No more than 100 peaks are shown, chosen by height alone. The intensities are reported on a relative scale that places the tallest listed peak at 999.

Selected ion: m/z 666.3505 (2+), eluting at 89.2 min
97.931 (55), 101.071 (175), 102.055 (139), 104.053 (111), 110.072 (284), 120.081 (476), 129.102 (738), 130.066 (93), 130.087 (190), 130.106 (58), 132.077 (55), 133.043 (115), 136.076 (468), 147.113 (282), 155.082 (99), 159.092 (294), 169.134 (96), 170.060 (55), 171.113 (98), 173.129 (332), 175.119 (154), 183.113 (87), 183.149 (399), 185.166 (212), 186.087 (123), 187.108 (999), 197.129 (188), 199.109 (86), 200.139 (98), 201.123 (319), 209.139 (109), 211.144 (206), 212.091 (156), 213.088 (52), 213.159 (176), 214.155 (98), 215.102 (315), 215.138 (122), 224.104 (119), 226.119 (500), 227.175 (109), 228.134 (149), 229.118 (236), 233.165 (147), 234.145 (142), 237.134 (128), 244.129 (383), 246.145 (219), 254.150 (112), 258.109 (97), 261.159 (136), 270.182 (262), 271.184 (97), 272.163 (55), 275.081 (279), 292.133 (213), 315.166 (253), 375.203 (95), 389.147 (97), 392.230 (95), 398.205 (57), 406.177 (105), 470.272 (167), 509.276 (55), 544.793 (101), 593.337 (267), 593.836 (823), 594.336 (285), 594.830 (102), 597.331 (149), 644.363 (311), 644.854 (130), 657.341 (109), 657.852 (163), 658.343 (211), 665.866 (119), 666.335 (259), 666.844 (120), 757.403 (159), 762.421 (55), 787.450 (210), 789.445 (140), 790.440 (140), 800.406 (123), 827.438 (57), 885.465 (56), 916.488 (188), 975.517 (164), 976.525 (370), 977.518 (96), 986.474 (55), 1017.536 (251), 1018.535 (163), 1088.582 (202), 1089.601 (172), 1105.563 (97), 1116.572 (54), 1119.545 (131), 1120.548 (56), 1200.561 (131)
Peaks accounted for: 102.055 E immonium; 110.072 H immonium; 120.081 F immonium; 129.102 y1-18; 130.087 y1-17; 130.106 y1-18 iso1; 147.113 y1; 226.119 b2-18; 234.145 y2; 244.129 b2; 315.166 b3; 398.205 b4-18; 470.272 y4; 509.276 y9^2; 544.793 y10^2; 657.341 prec-18^2; 787.450 y7; 916.488 y8; 1017.536 y9; 1018.535 y9 iso1; 1088.582 y10
Candidate: [Carbamyl]-SIATEGFLHVSK
Est. probability: 80%
Neutral mass: 1330.686 Da

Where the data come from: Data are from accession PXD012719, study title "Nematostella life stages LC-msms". The sample material stems from Nematostella vectensis. Enzyme: trypsin. MS instrument: Q Exactive | fragmentation: HCD.